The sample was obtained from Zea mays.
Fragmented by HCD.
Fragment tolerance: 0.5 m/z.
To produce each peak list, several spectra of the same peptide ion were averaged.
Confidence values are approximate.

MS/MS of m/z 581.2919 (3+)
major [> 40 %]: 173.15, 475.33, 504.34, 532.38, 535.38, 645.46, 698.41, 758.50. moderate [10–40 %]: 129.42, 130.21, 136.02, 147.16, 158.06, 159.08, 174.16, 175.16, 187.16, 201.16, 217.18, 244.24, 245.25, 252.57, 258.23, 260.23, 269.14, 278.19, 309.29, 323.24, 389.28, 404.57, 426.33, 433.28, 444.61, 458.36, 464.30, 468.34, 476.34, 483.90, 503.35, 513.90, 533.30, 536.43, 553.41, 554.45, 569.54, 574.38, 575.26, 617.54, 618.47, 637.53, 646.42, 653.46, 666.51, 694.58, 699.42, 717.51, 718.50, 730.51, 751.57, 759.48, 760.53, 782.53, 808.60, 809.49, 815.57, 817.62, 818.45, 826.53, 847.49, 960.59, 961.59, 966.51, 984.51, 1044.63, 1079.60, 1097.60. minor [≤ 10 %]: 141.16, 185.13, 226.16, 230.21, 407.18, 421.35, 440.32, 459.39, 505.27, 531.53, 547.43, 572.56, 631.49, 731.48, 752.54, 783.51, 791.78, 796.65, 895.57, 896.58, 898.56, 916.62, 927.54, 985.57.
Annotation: 147.16: y1 +K, 278.19: y2 +M, 407.18: y3 +E, 464.30: y4 +G, 535.38: y5 +A, 698.41: y6 +Y, 826.53: y7 +Q, 927.54: y8 +T, 984.51: y9 +G, 1097.60: y10 +L, 433.28: b3 +REM(+15.99), 217.18: b3^2+, 532.38: b4 +V, 645.46: b5 +I, 323.24: b5^2+, 758.50: b6 +L, 815.57: b7 +G, 916.62: b8 +T, 1044.63: b9 +Q, 260.23: y2-H2O, 389.28: y3-H2O, 898.56: b8-H2O, 258.23: a2, 504.34: a4, 730.51: a6, 136.02: immonium Y, 533.30: b4 iso1, 536.43: y5 iso1, 646.42: b5 iso1, 699.42: y6 iso1, 759.48: b6 iso1, 985.57: y9 iso1
Possible peptides:
1) REM(+15.99)VILGTQYAGEMK - 0.99
PTMs: oxidation on M3
Chemical formula: C74H124N20O24S2
Calculated monoisotopic mass: 1740.8539 Da
Share of listed intensity explained: 45%
Bonds covered: 12 of 14
Residues the ladder does not order: R1-M3